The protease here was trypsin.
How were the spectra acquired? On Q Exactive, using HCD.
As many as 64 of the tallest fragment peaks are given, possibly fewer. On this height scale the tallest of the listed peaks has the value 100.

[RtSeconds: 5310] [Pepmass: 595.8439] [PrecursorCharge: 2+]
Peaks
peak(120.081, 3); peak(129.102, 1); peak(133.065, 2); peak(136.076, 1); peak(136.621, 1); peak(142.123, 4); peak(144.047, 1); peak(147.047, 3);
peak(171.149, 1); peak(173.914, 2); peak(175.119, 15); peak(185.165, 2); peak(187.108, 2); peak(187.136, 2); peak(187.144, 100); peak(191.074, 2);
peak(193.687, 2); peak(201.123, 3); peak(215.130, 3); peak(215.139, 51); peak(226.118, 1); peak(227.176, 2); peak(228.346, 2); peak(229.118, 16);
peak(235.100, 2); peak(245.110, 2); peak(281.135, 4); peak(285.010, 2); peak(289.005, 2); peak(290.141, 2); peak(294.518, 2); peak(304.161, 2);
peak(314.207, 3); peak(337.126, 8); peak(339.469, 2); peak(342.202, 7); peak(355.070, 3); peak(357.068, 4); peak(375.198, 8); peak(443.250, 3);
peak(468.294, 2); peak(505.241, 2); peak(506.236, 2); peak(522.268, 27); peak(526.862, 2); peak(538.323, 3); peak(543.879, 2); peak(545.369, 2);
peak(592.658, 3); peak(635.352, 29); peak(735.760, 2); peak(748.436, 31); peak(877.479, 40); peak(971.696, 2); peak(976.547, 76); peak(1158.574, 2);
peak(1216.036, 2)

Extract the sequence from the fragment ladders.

With m/z 595.8439 and charge 2+, the precursor has a neutral mass of 1189.673 Da.

For the y series, read from the C-terminus and start from water plus a proton (19.018):
y1 175.119: +156.101 = R
y2 304.161: +129.042 = E
y3 375.198: +71.037 = A
y4 522.268: +147.070 = F
y5 635.352: +113.084 = L/I
y6 748.436: +113.084 = L/I
y7 877.479: +129.043 = E
y8 976.547: +99.068 = V
Going from the last y ion to the whole peptide (MH+): 214.13 = tentatively L/I + T, order unknown

Here is the b series, read from the N-terminus and starting from a proton (1.007):
b2 215.139: +214.132 = tentatively L/I + T, order unknown
b3 314.207: +99.068 = V
b4 443.250: +129.043 = E

The steps fix [214.132 Da]VELLFAER, where a mass stands for residues that they leave open. Any L could be I.

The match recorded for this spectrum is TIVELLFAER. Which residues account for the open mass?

214.132 = TI (calculated 214.132)
Its calculated mass is 1189.671 Da, and the precursor gives 1189.673.

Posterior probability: 99%
Annotation: a2 187.144; y8 976.547; b2 215.139; y7 877.479; y6 748.436; y5 635.352; y4 522.268; int(VE) 229.118; y1 175.119; y3 375.198; int(IVE) 342.202; b3 314.207; b4 443.250; immonium F 120.081; int(VE-CO) 201.123; b5-H2O 538.323; int(LL) 227.176; y4-NH3 505.241; y2 304.161